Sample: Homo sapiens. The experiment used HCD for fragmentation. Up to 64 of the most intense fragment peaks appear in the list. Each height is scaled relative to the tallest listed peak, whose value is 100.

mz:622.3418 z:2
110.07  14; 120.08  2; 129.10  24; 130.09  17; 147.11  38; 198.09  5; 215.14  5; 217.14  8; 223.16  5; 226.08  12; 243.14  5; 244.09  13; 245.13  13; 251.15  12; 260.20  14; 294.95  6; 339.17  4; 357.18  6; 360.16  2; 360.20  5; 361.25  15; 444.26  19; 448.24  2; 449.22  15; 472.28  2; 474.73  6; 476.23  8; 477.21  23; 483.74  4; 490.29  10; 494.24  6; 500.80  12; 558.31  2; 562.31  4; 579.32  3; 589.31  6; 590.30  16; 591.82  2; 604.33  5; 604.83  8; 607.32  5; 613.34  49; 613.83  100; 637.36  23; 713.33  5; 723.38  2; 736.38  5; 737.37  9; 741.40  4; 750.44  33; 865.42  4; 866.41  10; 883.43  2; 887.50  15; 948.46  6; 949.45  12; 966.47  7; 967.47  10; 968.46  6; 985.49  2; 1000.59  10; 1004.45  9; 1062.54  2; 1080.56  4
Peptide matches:
  QDLHLFETLK | confident
Modifications: none | Elemental formula: C57H90N14O17 | Monoisotopic mass: 1242.6608 Da | Precursor mass error: +6.6 ppm | Protein: NBAS subunit of NRZ tethering complex (NBAS, A2RRP1) | Stretches of unproven order: none
Annotated peaks: 110.07 (H immonium), 120.08 (F immonium), 129.10 (y1-H2O), 130.09 (y1-NH3), 147.11 (y1), 215.14 (internal-TL), 223.16 (internal-LH-CO), 226.08 (b2-H2O), 244.09 (b2), 251.15 (internal-LH), 260.20 (y2), 339.17 (b3-H2O), 357.18 (b3), 361.25 (y3), 444.26 (y7++), 472.28 (y4-H2O), 476.23 (b4-H2O), 477.21 (b4-NH3), 483.74 (b8-H2O++), 490.29 (y4), 494.24 (b4), 500.80 (y8++), 558.31 (y9++), 589.31 (b5-H2O), 590.30 (b5-NH3), 607.32 (b5), 613.34 (parent-H2O++), 613.83 (parent-NH3++), 637.36 (y5), 736.38 (b6-H2O), 737.37 (b6-NH3), 750.44 (y6), 865.42 (b7-H2O), 866.41 (b7-NH3), 883.43 (b7), 887.50 (y7), 966.47 (b8-H2O), 1000.59 (y8)